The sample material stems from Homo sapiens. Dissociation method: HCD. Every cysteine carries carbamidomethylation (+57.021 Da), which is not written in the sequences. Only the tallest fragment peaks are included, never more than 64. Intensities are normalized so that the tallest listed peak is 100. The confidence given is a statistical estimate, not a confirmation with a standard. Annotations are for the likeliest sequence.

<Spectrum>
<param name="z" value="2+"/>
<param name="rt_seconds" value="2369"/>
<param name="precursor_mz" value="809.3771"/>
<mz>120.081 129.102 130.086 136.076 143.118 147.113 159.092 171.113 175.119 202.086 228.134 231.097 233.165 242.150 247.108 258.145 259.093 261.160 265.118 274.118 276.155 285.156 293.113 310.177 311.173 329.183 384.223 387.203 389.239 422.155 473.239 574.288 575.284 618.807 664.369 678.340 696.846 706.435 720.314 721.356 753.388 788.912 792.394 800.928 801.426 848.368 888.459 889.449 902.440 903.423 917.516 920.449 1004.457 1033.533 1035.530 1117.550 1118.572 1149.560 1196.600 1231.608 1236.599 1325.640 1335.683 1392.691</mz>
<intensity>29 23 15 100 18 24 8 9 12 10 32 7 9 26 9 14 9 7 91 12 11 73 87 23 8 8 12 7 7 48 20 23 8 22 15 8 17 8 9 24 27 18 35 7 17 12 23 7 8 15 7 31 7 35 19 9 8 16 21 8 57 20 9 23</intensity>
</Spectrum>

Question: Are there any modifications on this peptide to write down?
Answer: Negative.

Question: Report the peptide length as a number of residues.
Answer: Peptide length = 12 residues.

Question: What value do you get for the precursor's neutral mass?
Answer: Using (m/z − 1.00728) × 2, the mass is 1616.740 Da.

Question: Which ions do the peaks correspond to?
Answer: 147.113 y1 +K, 310.177 y2 +Y, 473.239 y3 +Y, 574.288 y4 +T, 721.356 y5 +F, 792.394 y6 +A, 920.449 y7 +Q, 1033.533 y8 +L, 1196.600 y9 +Y, 1325.640 y10 +E, 293.113 b2 +YE, 422.155 b3 +E, 129.102 y1-H2O, 130.086 y1-NH3, 902.440 y7-H2O, 903.423 y7-NH3, 265.118 a2, 231.097 EE-CO internal, 242.150 LQ internal, 259.093 EE internal, 120.081 Imm-F, 136.076 Imm-Y

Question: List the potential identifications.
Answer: YEEYLQAFTYYK
Confidence: high

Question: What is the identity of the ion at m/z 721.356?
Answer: The identity of the m/z 721.356 peak is y5: the last 5 residues (FTYYK), charge 1+.

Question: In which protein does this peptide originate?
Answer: ATP-binding cassette sub-family D member 3 (ABCD3, P28288), residues 163 to 174.